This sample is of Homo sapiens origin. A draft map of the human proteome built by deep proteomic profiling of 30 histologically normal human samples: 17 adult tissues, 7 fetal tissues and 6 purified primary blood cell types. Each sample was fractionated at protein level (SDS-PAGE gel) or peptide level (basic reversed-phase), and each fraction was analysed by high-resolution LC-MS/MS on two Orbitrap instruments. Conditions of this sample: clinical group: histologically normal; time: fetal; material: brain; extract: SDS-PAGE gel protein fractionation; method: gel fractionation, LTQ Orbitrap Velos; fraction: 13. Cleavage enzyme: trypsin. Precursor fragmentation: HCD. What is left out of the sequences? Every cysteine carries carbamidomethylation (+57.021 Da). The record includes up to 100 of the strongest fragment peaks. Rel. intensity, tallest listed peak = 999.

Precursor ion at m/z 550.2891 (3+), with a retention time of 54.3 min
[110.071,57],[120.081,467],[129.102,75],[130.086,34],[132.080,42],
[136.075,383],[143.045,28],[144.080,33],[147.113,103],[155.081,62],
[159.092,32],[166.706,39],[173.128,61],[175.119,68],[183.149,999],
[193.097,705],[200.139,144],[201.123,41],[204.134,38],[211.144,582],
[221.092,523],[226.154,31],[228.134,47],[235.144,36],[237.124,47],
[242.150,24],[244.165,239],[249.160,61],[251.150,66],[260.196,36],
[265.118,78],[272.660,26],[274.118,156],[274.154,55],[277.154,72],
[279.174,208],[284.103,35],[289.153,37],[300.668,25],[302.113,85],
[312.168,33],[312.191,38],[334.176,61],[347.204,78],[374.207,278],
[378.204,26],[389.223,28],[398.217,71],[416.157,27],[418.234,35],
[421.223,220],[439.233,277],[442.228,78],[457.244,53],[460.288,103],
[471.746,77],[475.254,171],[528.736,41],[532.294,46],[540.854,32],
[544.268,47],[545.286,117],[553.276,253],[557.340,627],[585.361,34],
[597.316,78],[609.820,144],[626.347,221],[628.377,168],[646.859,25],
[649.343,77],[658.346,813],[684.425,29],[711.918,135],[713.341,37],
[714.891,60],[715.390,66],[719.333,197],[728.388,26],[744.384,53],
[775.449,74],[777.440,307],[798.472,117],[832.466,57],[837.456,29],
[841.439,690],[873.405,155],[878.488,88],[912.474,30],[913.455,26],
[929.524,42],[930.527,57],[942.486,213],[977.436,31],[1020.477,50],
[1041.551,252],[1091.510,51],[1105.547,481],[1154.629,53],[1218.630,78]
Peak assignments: 183.149: int(IP-28) | 658.346: y10^2 | 193.097: a2 | 841.439: y6 | 211.144: int(IP) | 221.092: b2 | 1105.547: y8 | 120.081: immonium F | 136.075: immonium Y | 777.440: y6-64 | 374.207: int(YIP) | 439.233: y10^3 | 553.276: y8^2 | 1041.551: y8-64 | 626.347: y10-64^2 | 421.223: y6^2 | 942.486: y7 | 475.254: int(PIYT) | 609.820: y9^2 | 147.113: y1 | 878.488: y7-64 | 597.316: y4 | 265.118: int(YT) | 1218.630: y9 | 649.343: y10-18^2 | 471.746: y7^2 | 129.102: y1-18 | 277.154: int(YI) | 715.390: y11^2+i | 249.160: int(YI-28) | 334.176: b3 | 714.891: y11^2 | 744.384: y5 | 1154.629: y9-64 | 544.268: y8-18^2 | 237.124: int(YT-28) | 130.086: y1-17 | 389.223: y6-64^2 | 378.204: int(IYT)
Best candidate: GYIPIYTPFFM(ox)RK
Confidence: high, 99%
Formula: C81H117N17O18S
Calculated mass: 1647.8483 Da
Mass error: -1.7 ppm
Source protein: Serine--tRNA ligase, cytoplasmic (SARS1, P49591)
Protein positions: 219-231